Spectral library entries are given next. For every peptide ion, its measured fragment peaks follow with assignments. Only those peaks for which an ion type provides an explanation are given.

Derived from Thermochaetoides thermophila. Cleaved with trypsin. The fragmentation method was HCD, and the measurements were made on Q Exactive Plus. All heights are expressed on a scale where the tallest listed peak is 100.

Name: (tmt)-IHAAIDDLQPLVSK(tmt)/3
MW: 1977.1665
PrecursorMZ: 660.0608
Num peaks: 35
110.071 6 imm. H
183.149 14 internal PL-28
211.144 16 internal PL
230.170 19 whole tag
240.659 3 b2^2
276.178 10 b3^2
310.211 3 internal PLV
311.696 17 b4^2
343.253 5 b1
344.143 4 internal IDD
368.238 7 b5^2
376.274 25 y1
386.759 11 y5^2
425.752 14 b6^2
441.782 7 y6-18^2
463.306 47 y2
480.312 12 b2
483.265 78 b7^2
539.808 8 b8^2
551.349 12 b3
562.374 45 y3
594.831 3 b9-18^2
595.330 3 b9-18^2 iso1
603.836 8 b9^2
622.386 19 b4
675.462 13 y4
735.471 9 b5
772.511 100 y5
850.495 10 b6
883.548 7 y6-17
965.523 35 b7
1050.609 3 a8
1078.608 17 b8
1178.668 3 a9
1206.665 17 b9
Assignment confidence: near certain, 99%

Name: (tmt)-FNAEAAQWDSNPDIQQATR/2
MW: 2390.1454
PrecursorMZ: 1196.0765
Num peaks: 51
175.119 16 y1
213.087 6 internal PD
230.169 49 whole tag
259.139 4 y2-17
276.166 5 y2
326.169 3 internal PDI
347.202 9 y3
349.242 15 a1
377.237 31 b1
454.229 4 internal PDIQ
463.286 5 a2
475.261 10 y4
491.280 34 b2
534.323 14 a3
562.317 25 b3
586.293 4 y5-17
603.319 20 y5
663.364 19 a4
691.359 72 b4
716.403 100 y6
734.403 10 a5
762.396 56 b5
805.441 9 a6
814.406 5 y7-17
831.426 4 y7
833.434 51 b6
911.456 7 y8-17
928.482 46 y8
933.498 8 a7
961.492 47 b7
1025.496 6 y9-17
1042.525 13 y9
1112.536 4 y10-17
1119.577 5 a8
1129.556 82 y10
1147.570 10 b8
1187.071 18 p-18^2
1187.566 53 p-17^2
1227.556 4 y11-17
1244.585 24 y11
1262.598 46 b9
1349.633 8 b10
1430.661 27 y12
1445.653 3 b11-18
1446.648 3 b11-17
1463.670 17 b11
1541.701 8 y13-17
1558.713 10 y13
1629.755 11 y14
1675.752 8 b13
1700.787 9 y15
Assignment confidence: near certain, 99%